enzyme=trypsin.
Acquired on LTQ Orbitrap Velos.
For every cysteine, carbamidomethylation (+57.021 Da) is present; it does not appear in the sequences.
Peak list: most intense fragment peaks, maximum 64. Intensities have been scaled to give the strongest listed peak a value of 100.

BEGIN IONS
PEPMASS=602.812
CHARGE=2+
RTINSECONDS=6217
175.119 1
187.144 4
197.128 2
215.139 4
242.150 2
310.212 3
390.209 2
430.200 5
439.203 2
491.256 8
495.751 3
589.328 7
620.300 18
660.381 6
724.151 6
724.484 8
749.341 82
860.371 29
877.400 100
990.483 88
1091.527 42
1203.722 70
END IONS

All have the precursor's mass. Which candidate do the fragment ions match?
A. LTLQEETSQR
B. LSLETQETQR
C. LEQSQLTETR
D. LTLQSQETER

Option A, LTLQEETSQR. Matched b and y ion counts: 10 for A, 2 for B, 2 for C and 8 for D.

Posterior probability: 0.99
Peaks accounted for:
mz,ion
175.119,y1
187.144,a2
197.128,b2-H2O
215.139,b2
242.150,LQ internal
310.212,b3-H2O
390.209,y3
430.200,y7-H2O++
439.203,y7++
491.256,y4
620.300,y5
749.341,y6
860.371,y7-NH3
877.400,y7
990.483,y8
1091.527,y9